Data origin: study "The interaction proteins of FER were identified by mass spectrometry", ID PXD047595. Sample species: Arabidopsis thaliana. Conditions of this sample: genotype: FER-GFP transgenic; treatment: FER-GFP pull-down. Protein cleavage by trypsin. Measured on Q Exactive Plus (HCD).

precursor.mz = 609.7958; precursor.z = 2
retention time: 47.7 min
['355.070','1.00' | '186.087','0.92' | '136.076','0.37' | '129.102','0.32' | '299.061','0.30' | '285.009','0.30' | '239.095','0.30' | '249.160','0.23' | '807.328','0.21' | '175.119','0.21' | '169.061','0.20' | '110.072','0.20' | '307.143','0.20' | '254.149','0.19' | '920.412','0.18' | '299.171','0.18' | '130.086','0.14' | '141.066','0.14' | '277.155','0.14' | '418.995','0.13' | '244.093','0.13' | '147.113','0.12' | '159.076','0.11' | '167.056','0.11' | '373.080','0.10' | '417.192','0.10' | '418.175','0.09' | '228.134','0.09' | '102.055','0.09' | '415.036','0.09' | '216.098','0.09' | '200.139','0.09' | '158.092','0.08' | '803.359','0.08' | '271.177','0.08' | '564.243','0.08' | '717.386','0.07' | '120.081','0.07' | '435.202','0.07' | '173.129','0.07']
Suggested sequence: ANILNEEQC[+57.0215]K - very high
PTMs: carbamidomethylation on C9; Calculated monoisotopic mass: 1217.5710 Da; Bond coverage: 7 of 9; Peptide ends: one end was not made by the enzyme; Residues whose order the peaks leave open: A1-N2, N5-E6
Assignments: y1 147.11; y2 307.14; y3 435.20; y4 564.24; y6 807.33; y7 920.41; b2 186.09; b3 299.17; y1-H2O 129.10; y1-NH3 130.09; y3-H2O 417.19; y3-NH3 418.18; b2-NH3 169.06; a2 158.09; a3 271.18; imm(E) 102.06